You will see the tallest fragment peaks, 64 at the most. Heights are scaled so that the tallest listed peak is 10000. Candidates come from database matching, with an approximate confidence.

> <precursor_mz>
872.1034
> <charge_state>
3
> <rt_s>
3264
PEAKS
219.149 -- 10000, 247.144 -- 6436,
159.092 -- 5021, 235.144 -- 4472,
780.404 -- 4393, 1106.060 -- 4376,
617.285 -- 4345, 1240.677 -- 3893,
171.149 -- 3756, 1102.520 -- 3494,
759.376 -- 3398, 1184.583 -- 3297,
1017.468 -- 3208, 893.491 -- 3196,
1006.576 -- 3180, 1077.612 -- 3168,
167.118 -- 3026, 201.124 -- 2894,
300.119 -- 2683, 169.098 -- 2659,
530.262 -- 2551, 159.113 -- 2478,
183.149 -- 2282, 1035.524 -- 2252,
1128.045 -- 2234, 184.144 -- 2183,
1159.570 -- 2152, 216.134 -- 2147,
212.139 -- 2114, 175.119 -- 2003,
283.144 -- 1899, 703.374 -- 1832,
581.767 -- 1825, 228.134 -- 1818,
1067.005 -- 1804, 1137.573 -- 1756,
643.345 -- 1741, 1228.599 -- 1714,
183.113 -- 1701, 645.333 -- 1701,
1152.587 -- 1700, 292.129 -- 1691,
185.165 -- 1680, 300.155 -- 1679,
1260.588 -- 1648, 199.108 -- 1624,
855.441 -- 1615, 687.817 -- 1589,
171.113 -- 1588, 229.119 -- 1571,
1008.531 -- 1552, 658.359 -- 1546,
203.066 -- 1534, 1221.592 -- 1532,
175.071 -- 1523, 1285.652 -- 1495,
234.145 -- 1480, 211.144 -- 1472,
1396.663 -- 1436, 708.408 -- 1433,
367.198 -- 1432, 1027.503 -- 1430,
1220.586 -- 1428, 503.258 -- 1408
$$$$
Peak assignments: 219.149 [a2], 247.144 [b2], 780.404 [y6], 1240.677 [y10], 1184.583 [y20(2+)], 893.491 [y7], 1006.576 [y8], 1077.612 [y9], 530.262 [y4], 1128.045 [y19(2+)], 643.345 [y5], 1152.587 [y20-CH4SO(2+)], 687.817 [b12(2+)], 367.198 [y3], 1027.503 [y17(2+)]
Best candidate: FVLSNGHAC(+57.02)M(+15.99)LQYALLHLYGYK [0.99]
Molecular formula: C121H180N30O31S2
Monoisotopic mass: 2613.2872 Da
Mass error: +0.4 ppm
Explained intensity: 32%
Backbone bonds with an ion: 11 of 21
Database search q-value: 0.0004
Residues whose order the peaks leave open: F1-V2, S4-N5, G6-Q12, G20-K22

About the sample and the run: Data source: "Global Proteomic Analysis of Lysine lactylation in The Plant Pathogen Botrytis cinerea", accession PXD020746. Experimental condition: organism: Botrytis cinerea; strain: B05.10; material: mycelium; genotype: wild type; medium: YEPD; extract: anti-lactyllysine enriched tryptic peptides. Enzyme: trypsin. MS instrument: Q Exactive HF | fragmentation: HCD.